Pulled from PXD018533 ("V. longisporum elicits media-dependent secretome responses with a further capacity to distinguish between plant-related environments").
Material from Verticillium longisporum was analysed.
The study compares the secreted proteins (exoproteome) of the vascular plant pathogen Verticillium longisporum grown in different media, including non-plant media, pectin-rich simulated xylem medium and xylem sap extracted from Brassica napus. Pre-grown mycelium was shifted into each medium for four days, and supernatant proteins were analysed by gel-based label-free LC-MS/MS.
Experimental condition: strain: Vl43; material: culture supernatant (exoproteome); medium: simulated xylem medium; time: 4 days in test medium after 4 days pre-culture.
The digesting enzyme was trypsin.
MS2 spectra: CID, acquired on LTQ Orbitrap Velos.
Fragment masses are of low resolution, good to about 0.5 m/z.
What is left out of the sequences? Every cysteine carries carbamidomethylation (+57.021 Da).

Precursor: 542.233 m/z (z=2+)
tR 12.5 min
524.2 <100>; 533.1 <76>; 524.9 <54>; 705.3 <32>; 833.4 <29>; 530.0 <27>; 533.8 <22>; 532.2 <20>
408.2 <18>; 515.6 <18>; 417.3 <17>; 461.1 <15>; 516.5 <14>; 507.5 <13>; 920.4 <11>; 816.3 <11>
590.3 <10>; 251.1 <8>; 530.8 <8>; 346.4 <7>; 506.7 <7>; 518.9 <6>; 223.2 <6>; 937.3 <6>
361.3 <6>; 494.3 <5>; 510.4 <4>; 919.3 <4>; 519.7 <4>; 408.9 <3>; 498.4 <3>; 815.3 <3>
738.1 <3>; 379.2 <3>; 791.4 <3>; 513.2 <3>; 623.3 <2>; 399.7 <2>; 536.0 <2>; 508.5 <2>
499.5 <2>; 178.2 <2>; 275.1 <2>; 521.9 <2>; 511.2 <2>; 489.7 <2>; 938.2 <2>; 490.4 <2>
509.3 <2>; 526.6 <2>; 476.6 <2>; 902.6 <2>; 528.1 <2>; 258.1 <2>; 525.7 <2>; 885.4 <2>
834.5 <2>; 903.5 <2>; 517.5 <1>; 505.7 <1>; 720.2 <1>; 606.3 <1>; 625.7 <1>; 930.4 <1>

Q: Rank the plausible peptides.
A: YSQDEDAQK, 0.99

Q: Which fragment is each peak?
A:
223.2	a2
251.1	b2
275.1	y2
346.4	y3
361.3	b3-H2O
379.2	b3
408.2	y7-H2O^2
417.3	y7^2
461.1	y4
494.3	b4
533.1	parent-H2O^2
590.3	y5
623.3	b5
705.3	y6
738.1	b6
791.4	b7-H2O
815.3	y7-H2O
816.3	y7-NH3
833.4	y7
834.5	y7 M+1
919.3	b8-H2O
920.4	y8
937.3	b8
938.2	b8 M+1

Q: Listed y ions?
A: y2, y3, y4, y5, y6, y7 and y8.

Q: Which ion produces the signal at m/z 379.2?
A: The peak at m/z 379.2 is assigned to b3, which represents the first 3 residues (YSQ), charge 1+.

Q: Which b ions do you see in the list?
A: b2, b3, b4, b5, b6 and b8.